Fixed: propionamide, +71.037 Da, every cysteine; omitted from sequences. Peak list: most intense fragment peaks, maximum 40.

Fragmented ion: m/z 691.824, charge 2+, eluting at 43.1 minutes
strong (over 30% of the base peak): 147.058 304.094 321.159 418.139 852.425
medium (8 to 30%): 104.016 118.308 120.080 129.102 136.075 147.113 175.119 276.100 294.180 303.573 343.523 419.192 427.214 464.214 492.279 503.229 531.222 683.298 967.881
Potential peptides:
- CENLPGTYICK (99%)
Modified residues: only the fixed ones
Elemental formula: C59H95N15O19S2
Calculated monoisotopic mass: 1381.6370 Da
Matched intensity: 68%
Bond coverage: 5 of 10
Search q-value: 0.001
Order not fixed by the main ion series: C1-E2, P5-I9
Peak annotations:
129.10,y1-H2O
136.08,immonium Y
147.06,a1
147.11,y1
276.10,a2
304.09,b2
321.16,y2
418.14,b3
419.19,internal-PGTY
503.23,a4
531.22,b4
852.43,y7

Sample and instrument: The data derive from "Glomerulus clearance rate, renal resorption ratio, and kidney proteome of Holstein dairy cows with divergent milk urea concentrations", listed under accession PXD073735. The biological source of the sample is Bos taurus. The protein sample was treated with trypsin for digestion. The mass spectrometer used for acquisition was Q Exactive HF.